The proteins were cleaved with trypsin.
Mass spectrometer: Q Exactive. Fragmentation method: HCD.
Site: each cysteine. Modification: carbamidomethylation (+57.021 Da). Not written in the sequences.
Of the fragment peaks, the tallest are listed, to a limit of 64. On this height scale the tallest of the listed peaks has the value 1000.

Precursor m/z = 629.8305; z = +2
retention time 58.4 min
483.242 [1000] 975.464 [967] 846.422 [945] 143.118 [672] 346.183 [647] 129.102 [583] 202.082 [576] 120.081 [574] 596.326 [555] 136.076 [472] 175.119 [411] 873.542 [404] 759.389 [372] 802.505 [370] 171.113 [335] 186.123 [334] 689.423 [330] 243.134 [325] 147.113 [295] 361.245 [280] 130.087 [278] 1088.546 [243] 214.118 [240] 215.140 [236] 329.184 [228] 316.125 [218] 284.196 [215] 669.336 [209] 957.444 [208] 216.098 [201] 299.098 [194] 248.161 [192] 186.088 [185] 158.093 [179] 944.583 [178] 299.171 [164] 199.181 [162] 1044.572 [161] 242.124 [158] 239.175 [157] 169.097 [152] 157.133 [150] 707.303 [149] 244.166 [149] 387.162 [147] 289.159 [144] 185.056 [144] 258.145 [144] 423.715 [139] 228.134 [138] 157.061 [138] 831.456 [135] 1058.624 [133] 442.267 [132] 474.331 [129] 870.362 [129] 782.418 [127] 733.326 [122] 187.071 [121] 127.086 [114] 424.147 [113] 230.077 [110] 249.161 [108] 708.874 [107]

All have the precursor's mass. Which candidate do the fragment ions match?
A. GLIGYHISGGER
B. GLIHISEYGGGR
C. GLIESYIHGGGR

C, GLIESYIHGGGR.

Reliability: near certain, 99%
Peak assignments: imm Y 136.076; a2 143.118; y1-17 158.093; b2 171.113; y1 175.119; int IE-28 215.140; int IE 243.134; b3 284.196; y3 289.159; y4 346.183; y8^2 423.715; y5 483.242; y6 596.326; y7 759.389; y8 846.422; y9-18 957.444; y9 975.464; y10 1088.546